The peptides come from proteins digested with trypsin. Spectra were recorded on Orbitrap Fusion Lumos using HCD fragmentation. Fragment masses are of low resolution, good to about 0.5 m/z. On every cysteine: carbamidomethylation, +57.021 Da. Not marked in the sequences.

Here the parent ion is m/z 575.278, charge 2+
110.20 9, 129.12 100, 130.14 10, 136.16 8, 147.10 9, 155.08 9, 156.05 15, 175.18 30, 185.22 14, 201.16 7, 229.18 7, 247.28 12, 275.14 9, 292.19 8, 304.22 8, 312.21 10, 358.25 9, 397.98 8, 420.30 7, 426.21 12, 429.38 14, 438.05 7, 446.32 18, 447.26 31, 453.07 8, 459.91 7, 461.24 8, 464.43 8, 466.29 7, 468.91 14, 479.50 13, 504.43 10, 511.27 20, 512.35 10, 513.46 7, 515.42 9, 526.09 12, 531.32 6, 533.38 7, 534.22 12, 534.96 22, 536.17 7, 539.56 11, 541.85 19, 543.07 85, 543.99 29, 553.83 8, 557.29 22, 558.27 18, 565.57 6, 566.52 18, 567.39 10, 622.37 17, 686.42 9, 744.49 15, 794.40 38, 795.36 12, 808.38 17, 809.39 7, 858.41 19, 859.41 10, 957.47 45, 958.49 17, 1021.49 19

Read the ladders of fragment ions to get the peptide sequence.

The precursor has m/z 575.278 and charge 2+, which gives a neutral mass of 1148.541 Da.

The y ions, taken from the C-terminus, build up from water plus a proton (19.018):
y1 175.18: +156.16 = R
y2 312.21: +137.03 = H
y3 426.21: +114.00 = N
y4 539.56: +113.35 = L/I
y5 686.42: +146.86 = perhaps F, or M(+15.99)
y7 858.41: +171.99 = tentatively A + T, or D + G, order unknown
y8 1021.49: +163.08 = Y
The last y ion falls 128.06 short of MH+, which corresponds to K/Q

b series from the N-terminal end, starting value H+ (1.007):
b2 292.19: +291.18 = tentatively C(+57.02) + M, or K/Q + Y, order unknown
b4 464.43: +172.24 = tentatively A + T, or D + G, order unknown

The steps fix (K/Q)Y[172.24 Da][146.86 Da]LNHR, where a mass stands for residues that they leave open. Mass does not tell L from I, so L stands for either.

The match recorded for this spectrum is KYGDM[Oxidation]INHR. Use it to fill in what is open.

172.24 = GD (calculated 172.048)
146.86 = M[Oxidation] (calculated 147.035)
Peptide mass: 1148.540 Da (calculated).

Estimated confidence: 0.99
Annotated peaks: 110.20 is Imm-H | 136.16 is Imm-Y | 175.18 is y1 | 275.14 is b2-17 | 292.19 is b2 | 312.21 is y2 | 426.21 is y3 | 446.32 is b4-18 | 447.26 is b4-17 | 464.43 is b4 | 511.27 is y8(2+) | 539.56 is y4 | 566.52 is precursor-18(2+) | 686.42 is y5 | 858.41 is y7 | 859.41 is y7 M+1 | 957.47 is b8-18 | 1021.49 is y8